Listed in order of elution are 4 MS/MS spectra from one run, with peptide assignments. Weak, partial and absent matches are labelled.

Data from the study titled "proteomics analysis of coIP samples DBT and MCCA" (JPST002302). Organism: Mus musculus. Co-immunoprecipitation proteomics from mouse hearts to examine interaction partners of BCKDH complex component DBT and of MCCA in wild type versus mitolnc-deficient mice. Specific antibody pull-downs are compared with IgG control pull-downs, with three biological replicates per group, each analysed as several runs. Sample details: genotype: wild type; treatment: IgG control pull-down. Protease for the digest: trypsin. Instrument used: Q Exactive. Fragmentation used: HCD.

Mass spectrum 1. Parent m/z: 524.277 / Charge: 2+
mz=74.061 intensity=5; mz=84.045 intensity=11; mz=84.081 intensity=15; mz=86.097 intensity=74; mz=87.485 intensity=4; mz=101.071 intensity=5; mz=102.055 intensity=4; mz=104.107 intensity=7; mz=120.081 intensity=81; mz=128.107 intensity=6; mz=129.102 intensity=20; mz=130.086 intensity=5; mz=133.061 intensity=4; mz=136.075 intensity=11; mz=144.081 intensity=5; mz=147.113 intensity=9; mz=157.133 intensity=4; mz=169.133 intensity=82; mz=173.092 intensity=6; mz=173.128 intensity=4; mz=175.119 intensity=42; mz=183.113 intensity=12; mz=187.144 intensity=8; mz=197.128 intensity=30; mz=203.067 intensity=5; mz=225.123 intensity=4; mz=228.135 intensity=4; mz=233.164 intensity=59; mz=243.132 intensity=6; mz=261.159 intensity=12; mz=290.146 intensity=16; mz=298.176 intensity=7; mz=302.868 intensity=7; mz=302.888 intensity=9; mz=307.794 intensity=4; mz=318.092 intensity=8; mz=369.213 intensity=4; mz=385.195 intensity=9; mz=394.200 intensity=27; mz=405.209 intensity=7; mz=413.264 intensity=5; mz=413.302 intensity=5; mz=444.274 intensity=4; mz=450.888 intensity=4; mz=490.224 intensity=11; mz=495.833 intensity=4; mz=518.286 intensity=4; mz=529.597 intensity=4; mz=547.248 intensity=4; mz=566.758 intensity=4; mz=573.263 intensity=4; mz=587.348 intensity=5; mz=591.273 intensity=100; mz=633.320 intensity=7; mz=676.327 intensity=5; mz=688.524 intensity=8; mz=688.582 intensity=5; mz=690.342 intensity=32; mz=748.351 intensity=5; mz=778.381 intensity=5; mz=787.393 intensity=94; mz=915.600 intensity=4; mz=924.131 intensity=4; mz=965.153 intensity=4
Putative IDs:
1) FLPSDINGGK (confidence 0.55)
Observed mass: 1046.539 Da
Peak labels: 84.081 (imm(K-NH3)), 86.097 (imm(L/I)), 120.081 (imm(F)), 129.102 (y1-H2O), 130.086 (y1-NH3), 147.113 (y1), 203.067 (internal-SD), 228.135 (internal-IN), 233.164 (a2), 261.159 (b2), 298.176 (internal-LPS), 385.195 (y8-H2O++), 394.200 (y8++), 690.342 (y7), 787.393 (b7)

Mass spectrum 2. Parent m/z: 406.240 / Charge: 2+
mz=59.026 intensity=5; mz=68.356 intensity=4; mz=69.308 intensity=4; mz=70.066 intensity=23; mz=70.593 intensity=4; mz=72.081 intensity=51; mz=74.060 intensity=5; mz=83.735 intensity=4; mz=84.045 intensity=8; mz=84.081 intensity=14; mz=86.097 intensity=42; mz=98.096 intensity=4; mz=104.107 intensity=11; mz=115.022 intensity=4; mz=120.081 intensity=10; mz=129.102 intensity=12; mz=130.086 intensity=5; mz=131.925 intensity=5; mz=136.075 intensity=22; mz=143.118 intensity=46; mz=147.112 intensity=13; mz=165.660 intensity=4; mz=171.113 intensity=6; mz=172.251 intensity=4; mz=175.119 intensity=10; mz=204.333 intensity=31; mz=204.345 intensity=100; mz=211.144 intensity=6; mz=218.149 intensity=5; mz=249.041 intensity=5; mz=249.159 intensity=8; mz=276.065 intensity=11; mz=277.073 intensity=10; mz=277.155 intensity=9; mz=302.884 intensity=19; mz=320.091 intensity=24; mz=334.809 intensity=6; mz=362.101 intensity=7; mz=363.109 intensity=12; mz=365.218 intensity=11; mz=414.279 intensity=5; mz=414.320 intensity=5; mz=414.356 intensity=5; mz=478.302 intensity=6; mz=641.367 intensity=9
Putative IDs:
1) AVYIFAK (confidence 0.90)
Backbone bonds with an ion: 5 of 6
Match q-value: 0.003
Observed mass: 810.465 Da
Residues the ladder does not order: A1-V2
Peak labels: 72.081 (imm(V)), 84.081 (imm(K-NH3)), 86.097 (imm(L/I)), 120.081 (imm(F)), 129.102 (y1-H2O), 130.086 (y1-NH3), 136.075 (imm(Y)), 143.118 (a2), 147.112 (y1), 171.113 (b2), 218.149 (y2), 365.218 (y3), 478.302 (y4), 641.367 (y5)

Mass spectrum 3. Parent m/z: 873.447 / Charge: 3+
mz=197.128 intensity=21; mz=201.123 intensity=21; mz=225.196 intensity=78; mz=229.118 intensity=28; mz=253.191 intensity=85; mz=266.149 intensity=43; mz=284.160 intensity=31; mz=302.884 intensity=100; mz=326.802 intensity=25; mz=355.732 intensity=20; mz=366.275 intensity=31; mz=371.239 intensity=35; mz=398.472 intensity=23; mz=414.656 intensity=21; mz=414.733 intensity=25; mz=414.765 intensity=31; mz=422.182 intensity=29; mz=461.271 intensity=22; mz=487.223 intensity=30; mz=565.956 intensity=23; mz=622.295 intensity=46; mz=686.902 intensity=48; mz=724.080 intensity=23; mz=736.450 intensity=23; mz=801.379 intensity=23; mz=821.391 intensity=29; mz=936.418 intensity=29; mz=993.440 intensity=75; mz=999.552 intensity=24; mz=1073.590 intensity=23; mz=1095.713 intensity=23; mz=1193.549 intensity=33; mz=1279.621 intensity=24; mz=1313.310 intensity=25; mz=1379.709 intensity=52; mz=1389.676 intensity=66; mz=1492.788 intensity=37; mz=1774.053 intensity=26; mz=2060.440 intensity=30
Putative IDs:
1) DILM[Oxidation]TQTPLSLPVSLGDQASISC[Carbamidomethyl]R (confidence 0.90)
Backbone bonds with an ion: 8 of 23
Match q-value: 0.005
Observed mass: 2617.319 Da
Residues the ladder does not order: D1-I2, L3-L11, P12-V13, S14-L15, Q18-A19, S20-I21, S22-R24
Peak labels: 201.123 (a2), 229.118 (b2), 266.149 (internal-PVS-H2O), 284.160 (internal-PVS), 422.182 (y3), 622.295 (y5), 801.379 (b7-H2O), 821.391 (y7), 936.418 (y8), 993.440 (y9), 1193.549 (y11), 1389.676 (y13)

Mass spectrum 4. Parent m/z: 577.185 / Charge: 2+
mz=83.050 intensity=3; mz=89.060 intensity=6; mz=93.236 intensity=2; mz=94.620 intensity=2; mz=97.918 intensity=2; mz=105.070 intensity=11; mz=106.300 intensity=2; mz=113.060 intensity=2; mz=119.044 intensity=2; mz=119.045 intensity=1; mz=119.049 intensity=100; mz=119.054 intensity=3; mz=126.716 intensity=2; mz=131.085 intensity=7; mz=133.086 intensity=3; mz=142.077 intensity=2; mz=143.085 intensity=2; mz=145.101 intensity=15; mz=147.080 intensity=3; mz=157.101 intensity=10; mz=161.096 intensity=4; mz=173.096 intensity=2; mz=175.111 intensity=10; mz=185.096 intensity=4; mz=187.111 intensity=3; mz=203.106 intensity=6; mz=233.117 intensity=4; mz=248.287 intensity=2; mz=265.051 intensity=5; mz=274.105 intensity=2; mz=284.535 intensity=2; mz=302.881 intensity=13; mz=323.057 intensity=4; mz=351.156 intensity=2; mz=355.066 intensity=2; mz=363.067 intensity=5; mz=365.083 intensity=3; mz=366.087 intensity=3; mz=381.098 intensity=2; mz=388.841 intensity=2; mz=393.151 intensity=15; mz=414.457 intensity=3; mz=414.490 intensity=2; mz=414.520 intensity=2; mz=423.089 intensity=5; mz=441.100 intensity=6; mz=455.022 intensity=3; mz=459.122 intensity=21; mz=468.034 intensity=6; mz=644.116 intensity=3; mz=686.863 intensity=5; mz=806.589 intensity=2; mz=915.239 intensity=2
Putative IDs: not identified
Observed mass: 1152.355 Da